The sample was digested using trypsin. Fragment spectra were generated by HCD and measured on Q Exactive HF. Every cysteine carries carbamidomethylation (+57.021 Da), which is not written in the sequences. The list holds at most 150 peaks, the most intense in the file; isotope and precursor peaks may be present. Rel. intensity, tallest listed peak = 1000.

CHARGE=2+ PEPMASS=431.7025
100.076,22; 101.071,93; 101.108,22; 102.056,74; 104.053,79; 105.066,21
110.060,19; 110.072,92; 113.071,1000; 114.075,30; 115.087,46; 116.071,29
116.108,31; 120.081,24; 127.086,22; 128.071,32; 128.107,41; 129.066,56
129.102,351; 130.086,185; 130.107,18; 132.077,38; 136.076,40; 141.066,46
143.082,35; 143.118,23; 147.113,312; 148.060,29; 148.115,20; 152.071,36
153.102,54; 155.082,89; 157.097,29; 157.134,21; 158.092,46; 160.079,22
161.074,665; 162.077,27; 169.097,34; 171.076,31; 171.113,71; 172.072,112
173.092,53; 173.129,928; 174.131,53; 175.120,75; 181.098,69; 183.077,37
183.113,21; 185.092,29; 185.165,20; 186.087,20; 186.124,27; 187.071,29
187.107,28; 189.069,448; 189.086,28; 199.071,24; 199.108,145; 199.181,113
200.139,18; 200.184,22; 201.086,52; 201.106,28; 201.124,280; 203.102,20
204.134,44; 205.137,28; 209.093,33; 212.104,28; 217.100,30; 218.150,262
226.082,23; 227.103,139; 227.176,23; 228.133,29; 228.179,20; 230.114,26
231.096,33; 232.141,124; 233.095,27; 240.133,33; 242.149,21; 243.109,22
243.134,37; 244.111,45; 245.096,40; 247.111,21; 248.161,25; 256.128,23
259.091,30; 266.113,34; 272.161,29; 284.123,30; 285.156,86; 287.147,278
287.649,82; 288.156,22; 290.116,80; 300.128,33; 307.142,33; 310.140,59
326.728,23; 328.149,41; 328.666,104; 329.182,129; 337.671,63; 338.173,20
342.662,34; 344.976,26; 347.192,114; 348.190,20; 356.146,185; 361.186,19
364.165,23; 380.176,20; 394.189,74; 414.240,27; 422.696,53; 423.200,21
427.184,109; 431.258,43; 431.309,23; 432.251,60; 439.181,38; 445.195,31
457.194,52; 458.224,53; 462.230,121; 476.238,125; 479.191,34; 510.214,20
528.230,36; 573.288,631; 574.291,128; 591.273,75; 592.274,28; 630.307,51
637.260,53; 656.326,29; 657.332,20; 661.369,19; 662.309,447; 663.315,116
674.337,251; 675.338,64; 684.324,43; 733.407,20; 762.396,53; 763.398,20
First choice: GMTPEEAK
Confidence: 0.99
Formula: C35H59N9O14S | Precursor error: +0.3 ppm | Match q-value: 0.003 | Precursor neutral mass: 861.390 Da | Residues the ladder does not order: G1-M2
Annotation: 101.11 -> imm. K; 102.06 -> imm. E; 104.05 -> imm. M; 129.10 -> y1-H2O+; 130.09 -> y1-NH3+; 130.11 -> y1-H2O+ isotope; 147.11 -> y1+; 148.12 -> y1+ isotope; 161.07 -> a2+; 162.08 -> a2+ isotope; 189.07 -> b2+; 200.14 -> y2-H2O+; 201.12 -> y2-NH3+; 218.15 -> y2+; 287.15 -> y5++; 287.65 -> y5++ isotope; 290.12 -> b3+; 310.14 -> int TPE-H2O; 328.15 -> int TPE; 328.67 -> y6-H2O++; 329.18 -> y3-H2O+; 337.67 -> y6++; 338.17 -> y6++ isotope; 347.19 -> y3+; 356.15 -> int PEE; 394.19 -> y7-H2O++; 422.70 -> parent-H2O++; 423.20 -> parent-H2O++ isotope; 427.18 -> int PEEA; 457.19 -> int TPEE; 458.22 -> y4-H2O+; 476.24 -> y4+; 573.29 -> y5+; 574.29 -> y5+ isotope; 656.33 -> y6-H2O+; 657.33 -> y6-H2O+ isotope; 674.34 -> y6+; 675.34 -> y6+ isotope